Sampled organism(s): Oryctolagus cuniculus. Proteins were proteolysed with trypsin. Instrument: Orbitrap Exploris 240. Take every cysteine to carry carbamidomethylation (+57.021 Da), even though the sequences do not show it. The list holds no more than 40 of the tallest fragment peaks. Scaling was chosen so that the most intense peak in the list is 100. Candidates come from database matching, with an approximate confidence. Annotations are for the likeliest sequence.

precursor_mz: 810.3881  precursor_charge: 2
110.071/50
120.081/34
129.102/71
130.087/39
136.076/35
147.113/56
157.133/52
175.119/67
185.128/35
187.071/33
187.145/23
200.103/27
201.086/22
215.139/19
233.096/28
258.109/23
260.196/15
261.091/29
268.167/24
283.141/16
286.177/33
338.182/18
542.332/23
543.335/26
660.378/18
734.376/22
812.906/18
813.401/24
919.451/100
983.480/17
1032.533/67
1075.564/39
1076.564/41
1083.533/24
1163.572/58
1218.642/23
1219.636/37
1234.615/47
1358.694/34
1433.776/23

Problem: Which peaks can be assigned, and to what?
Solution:
- y1 +R, 175.119
- y6, 734.376
- y8 +GQ, 919.451
- y9 +L, 1032.533
- y10 +M, 1163.572
- y11 +A, 1234.615
- b2 +GE, 187.071
- b3 +A, 258.109

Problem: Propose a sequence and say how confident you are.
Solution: GEAQAMLGQSTEELR
Reliability: 0.99
Other candidates: none

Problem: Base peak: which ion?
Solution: m/z 919.451 represents y8, namely the last 8 residues (GQSTEELR), charge 1+.

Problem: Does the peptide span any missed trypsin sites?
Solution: It has none.